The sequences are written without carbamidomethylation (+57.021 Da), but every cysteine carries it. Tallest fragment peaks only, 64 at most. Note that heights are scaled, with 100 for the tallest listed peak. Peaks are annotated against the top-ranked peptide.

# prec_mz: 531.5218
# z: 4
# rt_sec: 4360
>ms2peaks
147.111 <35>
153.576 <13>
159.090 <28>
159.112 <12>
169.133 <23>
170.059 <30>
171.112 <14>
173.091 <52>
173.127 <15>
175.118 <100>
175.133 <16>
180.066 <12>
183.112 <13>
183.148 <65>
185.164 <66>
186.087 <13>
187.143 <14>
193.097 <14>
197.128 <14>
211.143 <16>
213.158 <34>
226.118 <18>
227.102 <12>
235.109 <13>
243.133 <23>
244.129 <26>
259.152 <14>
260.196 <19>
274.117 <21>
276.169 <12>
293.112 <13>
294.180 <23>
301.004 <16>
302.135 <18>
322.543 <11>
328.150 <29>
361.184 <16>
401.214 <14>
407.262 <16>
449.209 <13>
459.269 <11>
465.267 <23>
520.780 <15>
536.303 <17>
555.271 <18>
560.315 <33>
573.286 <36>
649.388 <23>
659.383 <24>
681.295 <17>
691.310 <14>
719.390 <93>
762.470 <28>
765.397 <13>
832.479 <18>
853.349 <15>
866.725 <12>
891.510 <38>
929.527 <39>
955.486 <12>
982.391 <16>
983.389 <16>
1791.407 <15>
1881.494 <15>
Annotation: y1 +K (147.111); y2 +L (260.196); y6 (719.390); y7 +I (832.479); y8 +P (929.527); y8++ (465.267); b2 +VL (213.158); y9-H2O++ (520.780); a2 (185.164); W immonium (159.090)
Interpretation: VLDWKEMYEPISEDKLK
Match confidence: fairly confident
Theoretical neutral mass: 2122.0656 Da; Precursor mass error: -3.6 ppm; Share of listed intensity explained: 25%; Backbone bonds with an ion: 6 of 16; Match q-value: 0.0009; Protein's organism: Nitrospira moscoviensis; Order not fixed by the main ion series: V1-L2, D3-E9, S12-K15

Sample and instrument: Taxonomy: Nitrospira moscoviensis. The sample: run type: fraction series; strain: M-1; genome: NZ_CP011801.1; material: cells; medium: NOB mineral salts medium with nitrite; setting: membrane bioreactor, steady state; extract: soluble protein fraction, high pH reversed-phase fractionated; fraction: high pH fraction 6. Protein cleavage by trypsin. MS used: Q Exactive.